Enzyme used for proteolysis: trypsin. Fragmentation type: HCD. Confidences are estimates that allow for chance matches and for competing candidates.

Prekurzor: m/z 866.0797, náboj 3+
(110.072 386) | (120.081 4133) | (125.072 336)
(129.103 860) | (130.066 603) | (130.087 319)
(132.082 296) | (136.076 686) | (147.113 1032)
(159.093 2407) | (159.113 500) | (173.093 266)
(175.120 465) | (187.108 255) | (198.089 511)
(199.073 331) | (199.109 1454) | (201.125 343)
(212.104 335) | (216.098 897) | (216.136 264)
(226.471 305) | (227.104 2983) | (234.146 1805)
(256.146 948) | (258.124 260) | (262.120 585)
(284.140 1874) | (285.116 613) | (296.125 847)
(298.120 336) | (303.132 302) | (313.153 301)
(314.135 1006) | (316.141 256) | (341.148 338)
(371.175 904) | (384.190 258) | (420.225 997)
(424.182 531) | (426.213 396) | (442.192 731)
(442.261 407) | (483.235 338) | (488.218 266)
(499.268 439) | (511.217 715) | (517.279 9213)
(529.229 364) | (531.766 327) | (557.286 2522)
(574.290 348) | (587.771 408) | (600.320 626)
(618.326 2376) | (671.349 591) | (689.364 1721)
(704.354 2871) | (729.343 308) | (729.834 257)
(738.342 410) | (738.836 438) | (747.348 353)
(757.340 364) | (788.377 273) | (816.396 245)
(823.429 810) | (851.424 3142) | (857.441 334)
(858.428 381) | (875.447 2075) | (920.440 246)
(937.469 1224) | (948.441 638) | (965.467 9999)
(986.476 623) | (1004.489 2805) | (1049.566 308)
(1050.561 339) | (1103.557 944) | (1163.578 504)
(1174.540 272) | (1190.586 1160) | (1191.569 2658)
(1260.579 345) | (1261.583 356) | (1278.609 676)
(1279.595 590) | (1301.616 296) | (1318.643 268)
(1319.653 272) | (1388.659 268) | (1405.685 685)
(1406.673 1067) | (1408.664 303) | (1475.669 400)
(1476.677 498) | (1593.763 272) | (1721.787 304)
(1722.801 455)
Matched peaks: y1 (147.11), y2 (234.15), y3 (420.23), y4 (517.28), y5 (618.33), y6 (689.36), y7 (875.45), y8 (1004.49), y9 (1103.56), y10 (1190.59), y11 (1318.64), y12 (1405.69), y14++ (816.40), b3 (442.26), b4 (557.29), b5 (704.35), b6 (851.42), b6++ (426.21), b7 (965.47), b7++ (483.24), b8++ (531.77), b9 (1191.57), b10 (1278.61), b11 (1406.67), b12++ (747.35), b14 (1721.79), y1-H2O (129.10), y1-NH3 (130.09), y2-H2O (216.14), y4-H2O (499.27), y5-H2O (600.32), y6-H2O (671.35), y7-H2O (857.44), y7-NH3 (858.43), y8-H2O (986.48), y11-NH3 (1301.62), b7-NH3 (948.44), b9-NH3 (1174.54), b9-NH3++ (587.77), b10-H2O (1260.58), b10-NH3 (1261.58), b11-H2O (1388.66), b12-H2O (1475.67), b12-NH3 (1476.68), b12-H2O++ (738.34), b12-NH3++ (738.84), b13-NH3++ (788.38), a6 (823.43), a7 (937.47), internal-SV-CO (159.11), internal-AT (173.09), internal-SV (187.11), internal-SQ-H2O (198.09), internal-TP (199.11), internal-NP (212.10), internal-SQ (216.10), internal-PE (227.10), internal-PW-CO (256.15), internal-WA (258.12), internal-FN (262.12), internal-PW (284.14), internal-PES-H2O (296.13), internal-SQS (303.13), internal-PES (314.14), internal-NPE (341.15), internal-PWS (371.18), internal-PESQ (442.19), internal-FNPE (488.22), internal-PESQS (529.23), imm. F (120.08), imm. W (159.09), y11 isotope (1319.65), b14 isotope (1722.80)
Plausible peptides:
1. RWVDFFNPESQSVEWATPWSK [99%]
PTMs: none; Elemental formula: C122H166N30O34; Intensity explained: 89%; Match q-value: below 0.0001; Neutral mass: 2595.217 Da; Order not shown by the fragments: R1-V3